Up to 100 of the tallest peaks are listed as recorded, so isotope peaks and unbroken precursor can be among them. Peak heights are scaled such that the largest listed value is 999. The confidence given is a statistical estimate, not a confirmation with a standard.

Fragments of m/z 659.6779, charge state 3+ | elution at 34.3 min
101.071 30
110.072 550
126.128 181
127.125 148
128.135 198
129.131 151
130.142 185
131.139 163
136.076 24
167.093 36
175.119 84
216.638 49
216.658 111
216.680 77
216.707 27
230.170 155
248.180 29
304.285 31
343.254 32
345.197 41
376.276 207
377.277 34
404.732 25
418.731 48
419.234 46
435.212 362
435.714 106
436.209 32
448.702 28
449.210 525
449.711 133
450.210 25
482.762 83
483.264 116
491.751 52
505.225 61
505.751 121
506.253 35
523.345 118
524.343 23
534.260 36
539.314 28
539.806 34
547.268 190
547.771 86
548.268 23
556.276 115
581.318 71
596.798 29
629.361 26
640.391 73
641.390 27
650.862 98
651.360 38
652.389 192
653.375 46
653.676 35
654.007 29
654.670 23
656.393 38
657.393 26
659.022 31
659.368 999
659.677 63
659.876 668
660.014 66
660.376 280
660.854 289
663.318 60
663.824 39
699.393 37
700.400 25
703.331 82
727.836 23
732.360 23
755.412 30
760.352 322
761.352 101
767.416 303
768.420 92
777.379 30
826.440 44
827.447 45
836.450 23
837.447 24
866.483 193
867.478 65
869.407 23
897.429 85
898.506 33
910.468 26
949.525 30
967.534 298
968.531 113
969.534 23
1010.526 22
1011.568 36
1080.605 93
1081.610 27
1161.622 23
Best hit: [TMT6plex]-DC[Carbamidomethyl]PTGHLTVDEFK[TMT6plex]
Conf.: 0.99
Mods: a TMT 6/10/11-plex tag on the N-terminus, carbamidomethylation on C2 and a TMT 6/10/11-plex tag on K13
Calculated mass: 1976.0079 Da
Matched intensity: 54%
Bond coverage: 11 of 12
From protein: Hippocalcin-like protein 1 (Hpcal1, P62749)
Location: 37-49
Protein's organism: Rattus norvegicus
Precursor neutral mass: 1976.012 Da
Residues whose order the peaks leave open: P3-T4
Ions assigned:
y1 376.276
y2 523.345
y3 652.389
y4 767.416
y5 866.483
y6 967.534
y7 1080.605
b1 345.197
b2 505.225
b4 703.331
b5 760.352
b6^2+ 449.210
b7^2+ 505.751
b8^2+ 556.276
b10^2+ 663.318
y6-18 949.525
b8-18^2+ 547.268
b9-18^2+ 596.798
a5 732.360
precursor-18^3+ 653.676
precursor^3+ 659.677
imm(H) 110.072
whole tag 230.170
reporter ion 126.128
reporter ion 127.125
reporter ion 128.135
reporter ion 129.131
reporter ion 130.142
reporter ion 131.139
y1 isotope 377.277
b6^2+ isotope 449.711
b6^2+ 2nd isotope 450.210
b7^2+ isotope 506.253
b8-18^2+ isotope 547.771
b8-18^2+ 2nd isotope 548.268
precursor-18^3+ isotope 654.007
precursor^3+ isotope 660.014
b10^2+ isotope 663.824
b5 isotope 761.352
y4 isotope 768.420
y5 isotope 867.478
y6 isotope 968.531
y6 2nd isotope 969.534
y7 isotope 1081.610

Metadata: The sample comes from Rattus norvegicus. Sample conditions: material: adenohypophysis; multiplexed conditions: negative control and GnRH (gonadorelin) treated. Peptides were generated by digestion with trypsin. The instrument was Q Exactive HF, and the fragmentation method was HCD.